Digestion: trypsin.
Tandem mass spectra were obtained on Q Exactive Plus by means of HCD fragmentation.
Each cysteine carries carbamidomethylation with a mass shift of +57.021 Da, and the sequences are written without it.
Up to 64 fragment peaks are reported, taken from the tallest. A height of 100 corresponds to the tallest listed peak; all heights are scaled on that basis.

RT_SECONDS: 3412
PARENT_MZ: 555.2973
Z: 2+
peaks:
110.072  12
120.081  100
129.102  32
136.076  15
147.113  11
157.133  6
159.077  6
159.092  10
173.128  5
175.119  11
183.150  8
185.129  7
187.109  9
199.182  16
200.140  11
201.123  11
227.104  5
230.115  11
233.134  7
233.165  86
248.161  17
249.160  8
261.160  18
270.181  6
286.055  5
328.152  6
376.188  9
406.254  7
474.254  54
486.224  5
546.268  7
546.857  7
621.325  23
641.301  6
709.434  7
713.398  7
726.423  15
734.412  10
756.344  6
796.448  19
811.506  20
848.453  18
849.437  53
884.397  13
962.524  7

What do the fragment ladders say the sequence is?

Precursor neutral mass is 1108.580 Da (m/z 555.2973, charge state 2+).

y series, reading in from the C-terminus, initial value water plus a proton (19.018):
y1 147.113: +128.095 = K
y2 248.161: +101.048 = T
y4 474.254: +226.093 = a gap that may be E + P (this step gives no order)
y5 621.325: +147.071 = F
y6 734.412: +113.087 = L/I
y7 849.437: +115.025 = maybe D
y8 962.524: +113.087 = L/I
From the end of the y ladder to the whole peptide (MH+): 147.06 = F

We read the b series from the N-terminus, starting from a proton (1.007):
b2 261.160: +260.153 = a gap that may be F + L/I (this step gives no order)
b3 376.188: +115.028 = maybe D

Together the steps give FL[gap 115.028]LF[gap 226.093]TK, with each open stretch written as its mass. Leu and Ile weigh the same, so both are written L.

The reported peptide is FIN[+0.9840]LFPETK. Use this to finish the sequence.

- N[+0.9840]: calculated 115.027, observed 115.028
- PE: calculated 226.095, observed 226.093
Whole peptide: calculated 1108.580 Da, measured 1108.580.

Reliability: 0.99
Peak identities:
imm F: 120.081
a2+: 233.165
y4+: 474.254
y7+: 849.437
y1-H2O+: 129.102
y5+: 621.325
b2+: 261.160
y2+: 248.161
y1+: 147.113
y6+: 734.412
b3+: 376.188
y8+: 962.524
internal-PET: 328.152
internal-PE: 227.104